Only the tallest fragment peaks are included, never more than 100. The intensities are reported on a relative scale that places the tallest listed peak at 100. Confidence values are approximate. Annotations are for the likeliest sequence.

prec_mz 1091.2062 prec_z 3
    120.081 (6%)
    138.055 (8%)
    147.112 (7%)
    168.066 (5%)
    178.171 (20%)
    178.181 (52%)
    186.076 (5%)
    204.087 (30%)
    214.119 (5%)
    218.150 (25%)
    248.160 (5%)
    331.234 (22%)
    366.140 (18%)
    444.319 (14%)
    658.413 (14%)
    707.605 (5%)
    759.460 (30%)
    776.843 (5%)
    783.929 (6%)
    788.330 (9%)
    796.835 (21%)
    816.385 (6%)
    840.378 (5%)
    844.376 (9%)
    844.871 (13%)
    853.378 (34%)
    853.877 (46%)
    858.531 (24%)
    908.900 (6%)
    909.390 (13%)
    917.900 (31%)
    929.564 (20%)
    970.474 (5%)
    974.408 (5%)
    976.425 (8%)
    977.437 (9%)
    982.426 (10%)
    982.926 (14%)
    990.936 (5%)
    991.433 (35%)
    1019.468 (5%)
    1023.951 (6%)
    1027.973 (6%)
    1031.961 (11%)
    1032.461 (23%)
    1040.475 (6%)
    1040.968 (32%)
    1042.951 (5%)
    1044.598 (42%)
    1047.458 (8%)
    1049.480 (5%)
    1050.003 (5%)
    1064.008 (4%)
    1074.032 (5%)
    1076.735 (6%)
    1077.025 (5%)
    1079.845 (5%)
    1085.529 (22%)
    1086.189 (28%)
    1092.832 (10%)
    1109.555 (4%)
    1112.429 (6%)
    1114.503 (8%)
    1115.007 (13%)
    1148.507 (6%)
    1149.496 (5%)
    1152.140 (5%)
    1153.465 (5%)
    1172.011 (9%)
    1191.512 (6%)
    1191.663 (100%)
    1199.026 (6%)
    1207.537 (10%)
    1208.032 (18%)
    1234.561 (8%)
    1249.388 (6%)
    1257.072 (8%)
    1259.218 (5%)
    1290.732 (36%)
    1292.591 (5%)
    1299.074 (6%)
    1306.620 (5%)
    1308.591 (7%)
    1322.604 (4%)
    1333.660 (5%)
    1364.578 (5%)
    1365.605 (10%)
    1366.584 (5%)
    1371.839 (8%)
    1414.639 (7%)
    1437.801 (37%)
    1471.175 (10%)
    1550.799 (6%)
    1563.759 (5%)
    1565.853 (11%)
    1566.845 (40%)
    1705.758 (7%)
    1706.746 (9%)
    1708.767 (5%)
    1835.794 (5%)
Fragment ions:
* 120.081 = immonium F
* 147.112 = y1
* 218.150 = y2
* 331.234 = y3
* 444.319 = y4
* 658.413 = y6
* 759.460 = y7
* 783.929 = y14++
* 788.330 = b14-NH3++
* 796.835 = b14++
* 816.385 = b7
* 844.376 = b15-H2O++
* 844.871 = b15-NH3++
* 853.378 = b15++
* 853.877 = b15++ isotope
* 858.531 = y8
* 908.900 = b16-H2O++
* 909.390 = b16-NH3++
* 917.900 = b16++
* 929.564 = y9
* 976.425 = b8
* 982.426 = b17-H2O++
* 982.926 = b17-NH3++
* 991.433 = b17++
* 1019.468 = a9
* 1031.961 = b18-H2O++
* 1032.461 = b18-NH3++
* 1040.968 = b18++
* 1044.598 = y10
* 1047.458 = b9
* 1085.529 = parent-NH3+++
* 1114.503 = b19++
* 1115.007 = b19++ isotope
* 1148.507 = b10
* 1172.011 = b20++
* 1191.663 = y11
* 1199.026 = b21-NH3++
* 1207.537 = b21++
* 1208.032 = b21++ isotope
* 1257.072 = b22++
* 1290.732 = y12
* 1299.074 = b23-NH3++
* 1364.578 = b12
* 1414.639 = b25++
* 1437.801 = y13
* 1471.175 = b26++
* 1566.845 = y14
* 1705.758 = b15
Peptide call: EVYSHVTC(cam)ATDTNNIQ(deam)FVFDAVTDVIIAK
How sure: probable, 95%
PTMs: carbamidomethylation on C8 and deamidation on Q16; Chemical formula: C145H223N35O49S; Matched intensity: 68%; Cleavages seen: 19 of 28; Protein: Isoform Alpha-2 of Guanine nucleotide-binding protein G(o) subunit alpha (Gnao1, P18872-2); Measured neutral mass: 3270.597 Da; Order taken from the database: E1-T7, D11-T12, D24-V25

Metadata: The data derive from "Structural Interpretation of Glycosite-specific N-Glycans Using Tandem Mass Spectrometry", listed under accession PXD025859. Enzyme used for proteolysis: trypsin. Acquired on Orbitrap Fusion Lumos with HCD.